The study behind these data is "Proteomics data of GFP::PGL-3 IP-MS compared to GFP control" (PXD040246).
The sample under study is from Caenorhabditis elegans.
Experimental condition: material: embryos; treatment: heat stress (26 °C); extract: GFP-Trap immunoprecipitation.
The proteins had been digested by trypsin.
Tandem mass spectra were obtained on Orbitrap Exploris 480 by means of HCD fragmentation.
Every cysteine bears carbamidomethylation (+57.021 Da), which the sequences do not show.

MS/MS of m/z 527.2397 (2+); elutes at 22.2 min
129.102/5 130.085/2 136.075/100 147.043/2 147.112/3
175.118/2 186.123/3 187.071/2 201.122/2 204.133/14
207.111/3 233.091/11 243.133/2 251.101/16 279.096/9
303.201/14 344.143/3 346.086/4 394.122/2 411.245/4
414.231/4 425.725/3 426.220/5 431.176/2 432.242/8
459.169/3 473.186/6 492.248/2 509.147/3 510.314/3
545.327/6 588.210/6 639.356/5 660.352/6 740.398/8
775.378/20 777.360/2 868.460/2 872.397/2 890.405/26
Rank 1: YDDDIEVGK (very high, 99%)
Modifications: none
Precursor mass error: -1.3 ppm
Explained intensity: 81%
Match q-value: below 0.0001
Protein: Putative H/ACA ribonucleoprotein complex subunit 4 (dkc-1, O17919)
Residues: 311-319
Observed mass: 1052.465 Da
Residues whose order the peaks leave open: none
Annotated peaks:
imm. Y: 136.075
y_8: 890.405
y_7: 775.378
a_2: 251.101
y_2: 204.133
y_3: 303.201
b_2: 279.096
y_4: 432.242
y_5: 545.327
int DDIE: 473.186
y_6: 660.352
y_1-H2O: 129.102
y_4-H2O: 414.231
int DDD: 346.086
b_4: 509.147
int DDDI: 459.169
y_1: 147.112
int DDI: 344.143
y_2-H2O: 186.123
int IE: 243.133
y_1-NH3: 130.085
y_8-H2O: 872.397
b_3: 394.122